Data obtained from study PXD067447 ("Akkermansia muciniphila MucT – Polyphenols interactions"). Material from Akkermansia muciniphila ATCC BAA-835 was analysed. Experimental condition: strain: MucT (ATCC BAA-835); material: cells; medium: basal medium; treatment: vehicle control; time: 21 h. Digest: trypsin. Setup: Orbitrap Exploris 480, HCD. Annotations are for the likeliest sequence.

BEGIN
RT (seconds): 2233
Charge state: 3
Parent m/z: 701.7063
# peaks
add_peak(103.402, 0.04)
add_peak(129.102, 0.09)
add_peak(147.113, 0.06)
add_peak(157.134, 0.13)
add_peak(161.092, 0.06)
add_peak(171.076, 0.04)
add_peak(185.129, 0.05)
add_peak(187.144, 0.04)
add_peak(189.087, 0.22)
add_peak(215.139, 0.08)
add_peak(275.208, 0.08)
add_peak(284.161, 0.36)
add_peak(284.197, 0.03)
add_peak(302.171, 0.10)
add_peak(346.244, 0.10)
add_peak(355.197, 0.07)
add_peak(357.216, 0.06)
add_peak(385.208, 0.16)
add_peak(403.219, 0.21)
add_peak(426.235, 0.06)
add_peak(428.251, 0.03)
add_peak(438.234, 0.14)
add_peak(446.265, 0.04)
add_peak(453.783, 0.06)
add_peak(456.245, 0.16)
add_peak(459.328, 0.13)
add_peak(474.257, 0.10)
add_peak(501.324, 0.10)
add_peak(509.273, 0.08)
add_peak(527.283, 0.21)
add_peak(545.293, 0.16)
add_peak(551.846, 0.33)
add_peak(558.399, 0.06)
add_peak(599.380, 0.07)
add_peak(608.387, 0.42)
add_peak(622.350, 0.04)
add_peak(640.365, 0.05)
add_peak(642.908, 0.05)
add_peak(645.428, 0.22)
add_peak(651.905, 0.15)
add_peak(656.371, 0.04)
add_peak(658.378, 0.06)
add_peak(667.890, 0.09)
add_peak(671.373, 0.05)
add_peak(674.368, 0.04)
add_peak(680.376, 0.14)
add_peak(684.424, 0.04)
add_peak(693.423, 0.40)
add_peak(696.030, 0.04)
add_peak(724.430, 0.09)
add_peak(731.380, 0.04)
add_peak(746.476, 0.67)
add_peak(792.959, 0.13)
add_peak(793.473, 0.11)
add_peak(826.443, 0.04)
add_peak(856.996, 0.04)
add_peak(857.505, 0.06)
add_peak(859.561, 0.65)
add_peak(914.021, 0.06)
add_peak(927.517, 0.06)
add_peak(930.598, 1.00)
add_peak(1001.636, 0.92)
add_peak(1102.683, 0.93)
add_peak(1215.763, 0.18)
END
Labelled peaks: 453.783 is y7^2; 667.890 is y11^2; 724.430 is y12^2 +L; 792.959 is y13^2 +H; 856.996 is y14^2 +Q; 914.021 is y15^2 +N; 680.376 is parent-CH4SO^3; 696.030 is parent-NH3^3; 857.505 is y14^2 13C
Best match: M(ox)ENQHLSLLDRVYTVLR, 0.90
Formula: C91H151N27O28S
Monoisotopic mass: 2102.0943 Da
Precursor mass error: +1.3 ppm
Matched intensity: 7%
Taxon: Akkermansia muciniphila
Order taken from the database: M1-E2, S7-D10, R11-R17
Probably co-isolated: TSLTAAITSVLAKK, 2+, precursor 702.43. Ions: 147.113 is y1; 189.087 is b2; 275.208 is y2; 302.171 is b3; 346.244 is y3; 403.219 is b4; 459.328 is y4; 474.257 is b5; 545.293 is b6; 558.399 is y5; 645.428 is y6; 658.378 is b7; 746.476 is y7; 859.561 is y8; 930.598 is y9; 1001.636 is y10; 1102.683 is y11; 1215.763 is y12